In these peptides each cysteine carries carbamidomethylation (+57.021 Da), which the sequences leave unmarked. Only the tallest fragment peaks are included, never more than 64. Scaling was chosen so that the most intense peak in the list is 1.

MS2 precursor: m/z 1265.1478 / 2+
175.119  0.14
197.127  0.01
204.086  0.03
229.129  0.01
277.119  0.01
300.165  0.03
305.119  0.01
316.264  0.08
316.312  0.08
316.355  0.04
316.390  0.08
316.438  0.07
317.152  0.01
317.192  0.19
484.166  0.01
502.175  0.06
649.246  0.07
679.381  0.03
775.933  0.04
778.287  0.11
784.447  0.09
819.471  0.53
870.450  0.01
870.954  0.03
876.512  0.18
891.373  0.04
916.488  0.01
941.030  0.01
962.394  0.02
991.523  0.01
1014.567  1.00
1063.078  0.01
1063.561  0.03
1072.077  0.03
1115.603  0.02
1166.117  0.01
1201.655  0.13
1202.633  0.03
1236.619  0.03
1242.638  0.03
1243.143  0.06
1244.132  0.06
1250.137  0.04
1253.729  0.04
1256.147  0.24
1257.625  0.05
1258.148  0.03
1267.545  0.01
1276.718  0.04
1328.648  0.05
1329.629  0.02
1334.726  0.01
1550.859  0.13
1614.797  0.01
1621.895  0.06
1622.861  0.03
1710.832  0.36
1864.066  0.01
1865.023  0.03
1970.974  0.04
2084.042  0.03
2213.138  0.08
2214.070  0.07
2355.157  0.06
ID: [Gln->pyro-Glu]-QSTSDFEIAPLRPLGDFILEAAR - almost certain, 99%
PTMs: cyclisation to pyroglutamate on the N-terminus | Elemental formula: C114H177N29O36 | Calculated monoisotopic mass: 2528.2911 Da | Error: -4.0 ppm | Explained intensity: 78% | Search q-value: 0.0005 | Protein: PRA1 family protein (PSYICH_LOCUS12599, A0A9P0D4Q0) | Taxon: Psylliodes chrysocephalus | Order taken from the database: Q1-S2, P10-L11, P13-L14, G15-D16, F17-I18
Labelled peaks:
  1014.567 y18(2+)
  819.471 y7
  1710.832 b16
  1256.147 parent-H2O(2+)
  317.192 y3
  876.512 y16(2+)
  175.119 y1
  1201.655 y11
  1550.859 y14-NH3
  778.287 b7
  784.447 y14(2+)
  2213.138 b20
  649.246 b6
  2355.157 b22
  502.175 b5
  1621.895 y15-NH3
  1328.648 b12
  891.373 b8
  775.933 y14-NH3(2+)
  1970.974 b18
  1063.561 y19-NH3(2+)
  679.381 y12(2+)
  300.165 y3-NH3
  2084.042 b19
  1072.077 y19(2+)
  962.394 b9
  1115.603 y20(2+)
  277.119 int FE
  1166.117 y21(2+)
  941.030 y17(2+)
  229.129 y2-NH3
  484.166 b5-H2O
  991.523 y9
  916.488 y8-H2O
  1063.078 y19-H2O(2+)

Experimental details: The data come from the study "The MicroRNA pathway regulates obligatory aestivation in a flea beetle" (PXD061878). Origin (species): Psylliodes chrysocephalus. Conditions of this sample: material: whole body, adult females (pool of 4). Digestion: trypsin. The mass spectrometer used was Q Exactive, with HCD as the fragmentation method.